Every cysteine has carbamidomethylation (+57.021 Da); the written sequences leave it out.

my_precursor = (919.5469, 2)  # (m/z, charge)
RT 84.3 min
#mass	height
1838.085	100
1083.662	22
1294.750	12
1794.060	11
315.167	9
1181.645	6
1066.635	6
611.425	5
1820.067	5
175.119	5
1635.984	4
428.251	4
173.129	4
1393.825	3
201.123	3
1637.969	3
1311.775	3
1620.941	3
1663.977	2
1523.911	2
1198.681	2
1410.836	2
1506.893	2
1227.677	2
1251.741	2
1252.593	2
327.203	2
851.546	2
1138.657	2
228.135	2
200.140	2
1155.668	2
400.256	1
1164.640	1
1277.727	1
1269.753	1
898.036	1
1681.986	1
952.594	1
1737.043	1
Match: TVNLVLDNTTRPLILR
Est. probability: 99%
Other candidates: n/a
Precursor mass error: +0.4 ppm; Explained intensity: 85%; Cleavages seen: 9 of 15; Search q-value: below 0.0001
Marked peaks: 175.119: y1; 611.425: y5; 1083.662: y9; 1198.681: y10; 1311.775: y11; 1410.836: y12; 1637.969: y14; 1737.043: y15; 201.123: b2; 315.167: b3; 428.251: b4; 1227.677: b11; 1663.977: b15; 851.546: y7-NH3; 952.594: y8-NH3; 1066.635: y9-NH3; 1294.750: y11-NH3; 1393.825: y12-NH3; 1506.893: y13-NH3; 1620.941: y14-NH3; 173.129: a2; 400.256: a4; 1635.984: a15; 1838.085: prec; 200.140: internal-NL-CO; 228.135: internal-NL; 327.203: internal-VNL

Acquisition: Sample conditions: organism: Cuerna striata; material: spermatostyles (pooled from several males); extract: SDS-PAGE gel slice, in-gel tryptic digest; fraction: gel slice 4. The enzyme used for digestion was trypsin. MS/MS acquired on Orbitrap Fusion Lumos.